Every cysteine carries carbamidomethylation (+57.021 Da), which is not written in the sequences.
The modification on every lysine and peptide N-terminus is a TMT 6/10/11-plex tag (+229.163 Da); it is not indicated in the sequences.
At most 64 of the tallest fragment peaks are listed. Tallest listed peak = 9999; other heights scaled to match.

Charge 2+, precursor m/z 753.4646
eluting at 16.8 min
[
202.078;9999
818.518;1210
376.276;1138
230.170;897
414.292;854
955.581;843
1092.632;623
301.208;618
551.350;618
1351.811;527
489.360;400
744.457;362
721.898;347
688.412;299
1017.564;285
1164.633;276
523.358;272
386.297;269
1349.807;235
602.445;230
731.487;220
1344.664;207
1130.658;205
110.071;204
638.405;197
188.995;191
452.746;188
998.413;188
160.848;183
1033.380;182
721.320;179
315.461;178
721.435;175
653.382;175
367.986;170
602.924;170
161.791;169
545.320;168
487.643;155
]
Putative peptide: AIHHSEIIK, confident, 99%
Modifications: only the fixed ones
Formula: C63[13C]8H118N16[15N]2O17
Precursor error: +1.0 ppm
Matched intensity: 41%
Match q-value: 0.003
Source protein: Phytanoyl-CoA dioxygenase (EU348_21645, A0A411DTK6)
Position in protein: 127-135
Observed mass: 1504.915 Da
Termini: one end was not made by the enzyme
Ions assigned: 818.52 -> y5, 376.28 -> y1, 230.17 -> intact tag, 414.29 -> b2, 955.58 -> y6, 1092.63 -> y7, 301.21 -> b1, 551.35 -> b3, 489.36 -> y2, 744.46 -> precursor-H2O^2+, 688.41 -> b4, 1017.56 -> b7, 523.36 -> a3, 386.30 -> a2, 602.45 -> y3, 731.49 -> y4, 1130.66 -> b8, 110.07 -> Imm-H, 452.75 -> b6^2+

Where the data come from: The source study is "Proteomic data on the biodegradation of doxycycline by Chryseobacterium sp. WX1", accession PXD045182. Derived from Chryseobacterium sp. P567. Experimental condition: strain: WX1; material: cells; time: 24 h; medium: doxycycline degradation medium. Proteins were proteolysed with trypsin. Mass spectrometer: Orbitrap Exploris 480. Fragmentation method: HCD.